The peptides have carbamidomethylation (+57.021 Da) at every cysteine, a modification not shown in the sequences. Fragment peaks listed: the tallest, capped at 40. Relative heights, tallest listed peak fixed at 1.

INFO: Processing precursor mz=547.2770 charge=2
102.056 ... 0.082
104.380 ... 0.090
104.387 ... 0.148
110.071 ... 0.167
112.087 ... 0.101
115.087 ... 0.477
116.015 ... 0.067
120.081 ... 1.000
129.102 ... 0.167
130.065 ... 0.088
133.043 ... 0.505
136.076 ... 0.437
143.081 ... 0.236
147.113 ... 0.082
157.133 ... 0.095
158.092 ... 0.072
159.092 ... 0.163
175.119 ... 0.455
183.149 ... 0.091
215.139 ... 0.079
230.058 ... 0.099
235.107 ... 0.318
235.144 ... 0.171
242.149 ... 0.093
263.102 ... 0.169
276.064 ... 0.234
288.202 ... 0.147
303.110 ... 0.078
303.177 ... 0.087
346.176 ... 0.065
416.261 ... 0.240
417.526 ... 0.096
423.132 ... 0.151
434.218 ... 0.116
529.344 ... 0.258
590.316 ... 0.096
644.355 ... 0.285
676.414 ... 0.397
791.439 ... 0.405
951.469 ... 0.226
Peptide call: AACDFLQLR - 99%
Modified residues: only the fixed ones | Formula: C47H76N14O14S | Explained intensity: 67% | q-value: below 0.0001 | Protein's organism: Bordetella bronchiseptica | Order not fixed by the main ion series: none
Labelled peaks: immonium R-NH3 112.087; a2 115.087; immonium F 120.081; immonium C(cam) 133.043; b2 143.081; y1-NH3 158.092; y1 175.119; internal-DF-CO 235.107; internal-LQ 242.149; internal-DF 263.102; internal-CD 276.064; y2 288.202; b3 303.110; y3 416.261; internal-CDF 423.132; y4 529.344; y5 676.414; y6 791.439; y7 951.469

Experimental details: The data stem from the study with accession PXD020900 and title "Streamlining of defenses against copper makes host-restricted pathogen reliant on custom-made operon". Sample species: Bordetella bronchiseptica. Experimental condition: material: cells; medium: Stainer-Scholte medium. The protein sample was treated with trypsin for digestion. For these measurements the instrument was Q Exactive.